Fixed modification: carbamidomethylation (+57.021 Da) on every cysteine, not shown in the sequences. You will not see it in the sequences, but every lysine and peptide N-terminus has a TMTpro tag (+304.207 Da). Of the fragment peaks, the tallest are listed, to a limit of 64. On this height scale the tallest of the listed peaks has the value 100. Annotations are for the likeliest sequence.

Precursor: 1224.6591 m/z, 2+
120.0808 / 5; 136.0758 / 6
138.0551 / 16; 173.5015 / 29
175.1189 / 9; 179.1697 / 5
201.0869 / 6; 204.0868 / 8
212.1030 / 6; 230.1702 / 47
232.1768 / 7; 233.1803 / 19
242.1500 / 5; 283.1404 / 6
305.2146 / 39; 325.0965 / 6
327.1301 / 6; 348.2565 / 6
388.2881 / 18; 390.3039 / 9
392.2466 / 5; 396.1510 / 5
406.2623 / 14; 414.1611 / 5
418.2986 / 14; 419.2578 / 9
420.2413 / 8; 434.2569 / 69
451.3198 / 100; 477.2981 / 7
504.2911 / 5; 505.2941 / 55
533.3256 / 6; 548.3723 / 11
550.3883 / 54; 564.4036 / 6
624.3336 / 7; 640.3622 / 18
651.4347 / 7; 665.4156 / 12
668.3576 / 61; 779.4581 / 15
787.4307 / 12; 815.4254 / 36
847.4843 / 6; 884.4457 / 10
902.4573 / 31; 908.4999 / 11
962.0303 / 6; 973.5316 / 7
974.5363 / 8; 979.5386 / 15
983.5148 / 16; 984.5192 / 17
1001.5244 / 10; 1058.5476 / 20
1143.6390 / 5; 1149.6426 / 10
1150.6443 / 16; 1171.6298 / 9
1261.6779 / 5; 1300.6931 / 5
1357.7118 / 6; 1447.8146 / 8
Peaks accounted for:
| m/z | ion |
|---|---|
| 451.3198 | y1 |
| 550.3883 | y2 |
| 665.4156 | y3 |
| 779.4581 | y4 |
| 908.4999 | y5 |
| 979.5386 | y6 |
| 1149.6426 | y8 |
| 1447.8146 | y11 |
| 434.2569 | b1 |
| 505.2941 | b2 |
| 668.3576 | b3 |
| 815.4254 | b4 |
| 902.4573 | b5 |
| 1001.5244 | b6 |
| 1058.5476 | b7 |
| 1171.6298 | b8 |
| 884.4457 | b5-18 |
| 983.5148 | b6-18 |
| 406.2623 | a1 |
| 477.2981 | a2 |
| 640.3622 | a3 |
| 787.4307 | a4 |
| 973.5316 | a6 |
| 1143.6390 | a8 |
| 201.0869 | internal-AE |
| 242.1500 | internal-LQ |
| 120.0808 | Imm-F |
| 136.0758 | Imm-Y |
| 305.2146 | whole tag |
| 974.5363 | a6 iso1 |
| 984.5192 | b6-18 iso1 |
Rank 1: EAYFSVGLQGIAENDVK 90%
Formula: C98[13C]14H176N22[15N]4O34
Mass error: -6.4 ppm
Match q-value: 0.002
Source protein: Presequence protease, mitochondrial (Pitrm1, A0A0G2K6D5)

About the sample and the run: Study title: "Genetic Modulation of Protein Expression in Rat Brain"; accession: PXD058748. The sample comes from Rattus norvegicus. Sample details: material: whole brain. Digested with trypsin. Acquisition details: instrument Orbitrap Fusion, fragmentation HCD.